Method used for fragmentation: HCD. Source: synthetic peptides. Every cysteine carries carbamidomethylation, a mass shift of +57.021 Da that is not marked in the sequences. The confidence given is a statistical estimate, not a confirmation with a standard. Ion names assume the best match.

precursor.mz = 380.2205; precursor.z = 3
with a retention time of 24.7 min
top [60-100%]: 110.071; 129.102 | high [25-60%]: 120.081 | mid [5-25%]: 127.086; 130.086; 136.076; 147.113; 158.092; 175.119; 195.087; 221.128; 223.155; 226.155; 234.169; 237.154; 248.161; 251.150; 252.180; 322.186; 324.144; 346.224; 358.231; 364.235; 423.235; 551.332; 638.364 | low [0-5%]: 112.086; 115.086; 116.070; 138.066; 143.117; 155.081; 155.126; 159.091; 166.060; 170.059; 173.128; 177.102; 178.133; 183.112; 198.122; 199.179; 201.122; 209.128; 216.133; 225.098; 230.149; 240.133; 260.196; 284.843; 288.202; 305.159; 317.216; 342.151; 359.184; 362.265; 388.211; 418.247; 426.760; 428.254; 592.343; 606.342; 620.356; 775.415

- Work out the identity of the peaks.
  175.119 = y(1) +R, 322.186 = y(2) +F, 423.235 = y(3) +T, 551.332 = y(4) +K, 638.364 = y(5) +S, 775.415 = y(6) +H, 388.211 = y(6) 2+, 251.150 = b(2) +HL, 364.235 = b(3) +I, 158.092 = y(1)-NH3, 305.159 = y(2)-NH3, 620.356 = y(5)-H2O, 346.224 = b(3)-H2O, 223.155 = a(2), 198.122 = int SK-H2O, 216.133 = int SK, 225.098 = int HS, 230.149 = int KT, 110.071 = H immonium, 112.086 = R-NH3 immonium, 120.081 = F immonium

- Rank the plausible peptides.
  HLIHSKTFR
How sure: high, 99%

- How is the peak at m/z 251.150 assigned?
  The signal at m/z 251.150 corresponds to b(2), namely the first 2 residues (HL), charge 1+.

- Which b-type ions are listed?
  b2 and b3.

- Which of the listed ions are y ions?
  y1, y2, y3, y4, y5 and y6.

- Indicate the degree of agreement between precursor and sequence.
  That is an error of -0.9 ppm, since the calculated m/z is 380.2208.